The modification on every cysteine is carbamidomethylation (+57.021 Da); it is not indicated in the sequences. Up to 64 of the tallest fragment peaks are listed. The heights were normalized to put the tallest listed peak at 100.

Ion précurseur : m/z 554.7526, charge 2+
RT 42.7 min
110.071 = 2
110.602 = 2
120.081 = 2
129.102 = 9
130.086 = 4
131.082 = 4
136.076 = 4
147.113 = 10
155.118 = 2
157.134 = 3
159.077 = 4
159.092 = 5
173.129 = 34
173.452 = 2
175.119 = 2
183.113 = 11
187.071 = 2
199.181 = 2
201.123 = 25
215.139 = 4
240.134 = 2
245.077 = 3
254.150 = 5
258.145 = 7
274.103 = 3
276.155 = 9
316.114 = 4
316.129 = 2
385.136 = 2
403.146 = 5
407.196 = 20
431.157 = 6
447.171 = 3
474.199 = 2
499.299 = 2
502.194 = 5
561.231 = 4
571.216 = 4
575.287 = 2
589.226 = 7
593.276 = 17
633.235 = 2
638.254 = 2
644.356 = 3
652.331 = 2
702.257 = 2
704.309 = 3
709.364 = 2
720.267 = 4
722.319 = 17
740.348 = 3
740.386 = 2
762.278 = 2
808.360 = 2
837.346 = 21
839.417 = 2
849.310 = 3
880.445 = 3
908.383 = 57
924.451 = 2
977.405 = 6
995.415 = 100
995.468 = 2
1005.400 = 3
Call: ISADEWMEK - very high
Formula: C48H73N11O17S; Monoisotopic mass: 1107.4907 Da; Matched intensity: 81%; Backbone bonds with an ion: 8 of 8; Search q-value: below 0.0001; Protein match: NADPH dehydrogenase (namA, A0AA86DXK0); Organism: Sulfurospirillum multivorans; Observed mass: 1107.491 Da; Order not fixed by the main ion series: none
Peak labels:
y1+ 147.113
y2+ 276.155
y3+ 407.196
y4+ 593.276
y5+ 722.319
y6+ 837.346
y7+ 908.383
y8+ 995.415
b2+ 201.123
y1-H2O+ 129.102
y1-NH3+ 130.086
y2-H2O+ 258.145
y5-H2O+ 704.309
y8-H2O+ 977.405
b2-H2O+ 183.113
b3-H2O+ 254.150
a2+ 173.129
int(SA-CO) 131.082
int(SA) 159.077
int(AD) 187.071
int(DE) 245.077
int(SAD) 274.103
int(ADE) 316.114
int(EW) 316.129
int(SADE) 403.146
int(DEW) 431.157
int(EWM) 447.171
int(ADEW) 502.194
W immonium 159.092

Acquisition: Species in the dataset: Sulfurospirillum multivorans and Sulfurospirillum cavolei NBRC 109482. Experimental condition: material: cells; extract: crude extract, short SDS gel cleanup. Enzyme used for proteolysis: trypsin. Mass spectrometer Orbitrap Fusion, fragmentation HCD.